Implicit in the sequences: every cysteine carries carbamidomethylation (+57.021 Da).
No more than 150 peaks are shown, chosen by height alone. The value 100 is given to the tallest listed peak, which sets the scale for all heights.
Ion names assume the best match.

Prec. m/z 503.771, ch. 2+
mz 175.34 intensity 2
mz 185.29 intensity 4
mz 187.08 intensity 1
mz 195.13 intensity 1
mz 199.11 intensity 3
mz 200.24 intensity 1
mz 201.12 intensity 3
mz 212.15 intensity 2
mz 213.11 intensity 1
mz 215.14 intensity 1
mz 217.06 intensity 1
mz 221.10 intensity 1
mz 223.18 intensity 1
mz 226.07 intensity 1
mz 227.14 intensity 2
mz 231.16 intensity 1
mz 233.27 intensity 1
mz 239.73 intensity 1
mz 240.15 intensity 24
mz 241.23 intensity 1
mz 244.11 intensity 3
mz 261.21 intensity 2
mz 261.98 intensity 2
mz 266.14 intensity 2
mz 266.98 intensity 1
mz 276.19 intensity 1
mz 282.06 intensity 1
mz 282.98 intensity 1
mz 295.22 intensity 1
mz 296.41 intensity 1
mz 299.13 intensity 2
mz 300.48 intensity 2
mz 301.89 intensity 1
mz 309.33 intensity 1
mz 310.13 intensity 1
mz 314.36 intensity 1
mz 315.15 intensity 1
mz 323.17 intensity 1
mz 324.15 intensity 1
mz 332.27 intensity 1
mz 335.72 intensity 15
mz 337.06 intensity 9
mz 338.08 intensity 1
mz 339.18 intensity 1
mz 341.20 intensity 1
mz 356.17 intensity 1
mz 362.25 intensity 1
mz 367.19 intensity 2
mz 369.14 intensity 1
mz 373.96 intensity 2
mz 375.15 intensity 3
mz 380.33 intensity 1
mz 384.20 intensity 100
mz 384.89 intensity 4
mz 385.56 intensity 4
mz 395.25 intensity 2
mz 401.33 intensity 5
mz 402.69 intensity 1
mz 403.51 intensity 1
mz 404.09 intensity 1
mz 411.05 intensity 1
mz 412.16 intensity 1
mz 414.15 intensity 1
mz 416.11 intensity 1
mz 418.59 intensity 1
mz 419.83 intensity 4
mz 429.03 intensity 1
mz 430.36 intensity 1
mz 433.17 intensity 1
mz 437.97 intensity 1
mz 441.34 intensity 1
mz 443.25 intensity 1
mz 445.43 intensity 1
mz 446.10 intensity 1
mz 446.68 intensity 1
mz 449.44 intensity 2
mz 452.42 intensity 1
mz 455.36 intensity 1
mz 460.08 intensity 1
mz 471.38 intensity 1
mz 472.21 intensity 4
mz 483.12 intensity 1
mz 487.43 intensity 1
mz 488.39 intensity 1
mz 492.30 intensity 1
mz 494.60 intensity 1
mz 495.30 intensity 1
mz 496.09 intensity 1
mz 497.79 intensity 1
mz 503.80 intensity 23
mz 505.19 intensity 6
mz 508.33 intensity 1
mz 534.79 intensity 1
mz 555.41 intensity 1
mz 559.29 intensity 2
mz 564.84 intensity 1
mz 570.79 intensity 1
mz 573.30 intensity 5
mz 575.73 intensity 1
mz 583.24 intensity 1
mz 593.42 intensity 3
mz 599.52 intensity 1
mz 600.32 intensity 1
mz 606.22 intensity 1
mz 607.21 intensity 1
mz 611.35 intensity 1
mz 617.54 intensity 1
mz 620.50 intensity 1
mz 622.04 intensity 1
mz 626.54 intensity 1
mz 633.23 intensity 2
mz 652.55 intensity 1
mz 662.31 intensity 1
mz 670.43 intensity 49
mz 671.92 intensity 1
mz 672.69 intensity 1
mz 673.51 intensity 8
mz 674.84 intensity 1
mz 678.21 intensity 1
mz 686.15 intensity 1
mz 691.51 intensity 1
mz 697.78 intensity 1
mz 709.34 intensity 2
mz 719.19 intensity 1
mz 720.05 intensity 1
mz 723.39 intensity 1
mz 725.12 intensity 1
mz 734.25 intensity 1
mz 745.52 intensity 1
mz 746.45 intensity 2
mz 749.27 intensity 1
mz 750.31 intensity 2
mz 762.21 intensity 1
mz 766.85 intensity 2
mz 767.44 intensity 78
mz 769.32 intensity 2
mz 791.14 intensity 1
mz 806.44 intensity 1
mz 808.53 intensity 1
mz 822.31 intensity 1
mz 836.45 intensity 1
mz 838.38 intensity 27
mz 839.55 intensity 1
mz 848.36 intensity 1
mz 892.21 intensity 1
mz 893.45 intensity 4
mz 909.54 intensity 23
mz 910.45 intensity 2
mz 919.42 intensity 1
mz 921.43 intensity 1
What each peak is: y3 +PER at 401.33; y4 +A at 472.21; y5 +T at 573.30; y6 +P at 670.43; y6++ at 335.72; y7 +P at 767.44; y7++ at 384.20; y8 +A at 838.38; y8++ at 419.83; y9 +A at 909.54; b3 +PAA at 240.15; b4 +P at 337.06; y8 isotope at 839.55; y9 isotope at 910.45
Rank 1: PAAPPTAPER, confident
Formula: C44H71N13O14; Calculated mass: 1005.5243 Da; Backbone bonds with an ion: 7 of 9; Taxon: Mus musculus; Precursor neutral mass: 1005.527 Da; Specificity: one end was not made by the enzyme; Residues the ladder does not order: P8-R10

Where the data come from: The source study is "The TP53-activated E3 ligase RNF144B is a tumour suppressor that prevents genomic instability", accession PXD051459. The sample was sourced from Mus musculus. Digested with trypsin. MS instrument: Orbitrap Eclipse | fragmentation: HCD. Fragments were measured at unit resolution, so match them within 0.5 m/z.